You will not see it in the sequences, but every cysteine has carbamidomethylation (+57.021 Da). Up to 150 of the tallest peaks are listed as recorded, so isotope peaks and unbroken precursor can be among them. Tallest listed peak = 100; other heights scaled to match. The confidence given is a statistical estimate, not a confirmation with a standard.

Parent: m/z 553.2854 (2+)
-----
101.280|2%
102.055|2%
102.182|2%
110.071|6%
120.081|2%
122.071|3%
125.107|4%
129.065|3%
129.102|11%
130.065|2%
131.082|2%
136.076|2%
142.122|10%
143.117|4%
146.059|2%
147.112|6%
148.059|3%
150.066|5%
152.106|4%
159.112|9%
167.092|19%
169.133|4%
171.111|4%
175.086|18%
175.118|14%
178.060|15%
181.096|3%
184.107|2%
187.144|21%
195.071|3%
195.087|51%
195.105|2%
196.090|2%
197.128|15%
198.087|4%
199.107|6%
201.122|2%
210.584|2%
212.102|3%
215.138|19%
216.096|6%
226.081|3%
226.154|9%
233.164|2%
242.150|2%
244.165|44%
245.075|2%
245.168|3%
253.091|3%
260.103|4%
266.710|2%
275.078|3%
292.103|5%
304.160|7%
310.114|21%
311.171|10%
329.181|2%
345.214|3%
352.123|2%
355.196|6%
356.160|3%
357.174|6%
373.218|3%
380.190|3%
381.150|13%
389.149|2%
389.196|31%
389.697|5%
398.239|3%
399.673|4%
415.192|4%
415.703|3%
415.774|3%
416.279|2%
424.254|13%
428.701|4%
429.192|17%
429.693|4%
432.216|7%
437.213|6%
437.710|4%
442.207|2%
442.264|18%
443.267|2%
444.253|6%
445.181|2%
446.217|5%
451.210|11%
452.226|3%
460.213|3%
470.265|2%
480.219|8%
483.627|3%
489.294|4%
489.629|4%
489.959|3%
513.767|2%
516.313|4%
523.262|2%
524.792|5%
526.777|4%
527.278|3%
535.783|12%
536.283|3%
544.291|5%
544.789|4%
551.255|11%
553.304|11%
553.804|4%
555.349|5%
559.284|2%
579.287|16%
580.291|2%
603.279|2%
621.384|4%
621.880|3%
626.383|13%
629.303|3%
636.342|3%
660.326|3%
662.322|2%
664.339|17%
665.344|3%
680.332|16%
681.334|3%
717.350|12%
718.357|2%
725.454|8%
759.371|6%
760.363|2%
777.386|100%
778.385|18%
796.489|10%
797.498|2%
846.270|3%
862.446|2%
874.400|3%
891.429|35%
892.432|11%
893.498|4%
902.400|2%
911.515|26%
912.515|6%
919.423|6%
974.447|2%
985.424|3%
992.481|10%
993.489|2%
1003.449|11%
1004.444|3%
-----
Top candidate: LTNPTFQER
Conf.: high
Modified residues: none
Formula: C48H76N14O16
Share of listed intensity explained: 35%
Backbone bonds with an ion: 8 of 8
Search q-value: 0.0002
Neutral mass: 1104.556 Da
Stretches of unproven order: none
Matched peaks: 102.055 = E immonium; 120.081 = F immonium; 175.118 = y1; 187.144 = a2; 197.128 = b2-H2O; 215.138 = b2; 304.160 = y2; 311.171 = b3-H2O; 329.181 = b3; 380.190 = y6-H2O 2+; 389.196 = y6 2+; 389.697 = y6 2+ 13C; 415.192 = y3-NH3; 432.216 = y3; 437.213 = y7-H2O 2+; 446.217 = y7 2+; 579.287 = y4; 580.291 = y4 13C; 603.279 = int(PTFQE); 662.322 = y5-H2O; 680.332 = y5; 681.334 = y5 13C; 759.371 = y6-H2O; 760.363 = y6-NH3; 777.386 = y6; 778.385 = y6 13C; 874.400 = y7-NH3; 891.429 = y7; 892.432 = y7 13C; 992.481 = y8; 993.489 = y8 13C
Likely also present: GHDAVALPTPK (2+), giving 147.112 = y1; 195.087 = b2; 244.165 = y2; 310.114 = b3; 345.214 = y3; 381.150 = b4; 442.264 = y4; 480.219 = b5; 551.255 = b6; 555.349 = y5; 626.383 = y6; 664.339 = b7; 725.454 = y7; 796.489 = y8; 911.515 = y9

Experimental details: The sample was prepared from Marchantia polymorpha. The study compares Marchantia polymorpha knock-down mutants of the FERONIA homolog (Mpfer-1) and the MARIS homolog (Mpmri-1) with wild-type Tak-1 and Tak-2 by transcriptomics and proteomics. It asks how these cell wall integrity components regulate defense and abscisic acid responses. Recorded for this sample: run type: fraction series; material: thallus with rhizoids; pooled conditions: Tak-1, Tak-2, Mpfer-1, Mpmri-1; extract: strong cation exchange fractionation; fraction: SCX fraction 7. Protein digestion was performed with trypsin. Acquired on Q Exactive Plus with HCD.